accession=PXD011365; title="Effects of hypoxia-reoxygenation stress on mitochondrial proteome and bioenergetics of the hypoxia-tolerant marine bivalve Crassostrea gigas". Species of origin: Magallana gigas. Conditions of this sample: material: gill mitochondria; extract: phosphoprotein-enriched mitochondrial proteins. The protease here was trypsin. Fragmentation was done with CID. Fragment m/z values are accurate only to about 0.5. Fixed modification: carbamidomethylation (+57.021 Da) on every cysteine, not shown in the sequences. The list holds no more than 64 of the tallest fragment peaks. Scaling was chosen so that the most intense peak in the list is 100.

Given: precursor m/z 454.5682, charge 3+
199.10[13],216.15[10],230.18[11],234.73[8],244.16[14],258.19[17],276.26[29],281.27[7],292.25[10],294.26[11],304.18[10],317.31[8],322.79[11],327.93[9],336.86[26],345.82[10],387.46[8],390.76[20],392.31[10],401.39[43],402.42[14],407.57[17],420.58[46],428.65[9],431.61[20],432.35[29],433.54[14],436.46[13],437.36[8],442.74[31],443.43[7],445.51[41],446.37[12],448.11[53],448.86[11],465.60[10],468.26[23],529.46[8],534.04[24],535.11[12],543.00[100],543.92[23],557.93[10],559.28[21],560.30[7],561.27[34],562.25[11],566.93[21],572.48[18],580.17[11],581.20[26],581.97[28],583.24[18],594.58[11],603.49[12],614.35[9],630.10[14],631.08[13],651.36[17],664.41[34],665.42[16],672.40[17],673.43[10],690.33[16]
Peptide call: TKLSELEEQER
Estimated confidence: 0.99
Alternatives: n/a
Chemical formula: C56H96N16O23; Monoisotopic mass: 1360.6834 Da; Precursor error: -0.5 ppm; Intensity explained: 25%; Precursor neutral mass: 1360.683 Da
Peak identities:
b2	230.18
y4 2+	281.27
y2	304.18
b6 2+ or y5-H2O 2+	336.86
y5 2+	345.82
b7 2+	401.39
y3	432.35
precursor-H2O 3+	448.86
b5	559.28
b5 13C	560.30
y4	561.27
y4 13C	562.25
y9 2+	566.93
b10 2+	594.58
b6	672.40
b6 13C	673.43
y5	690.33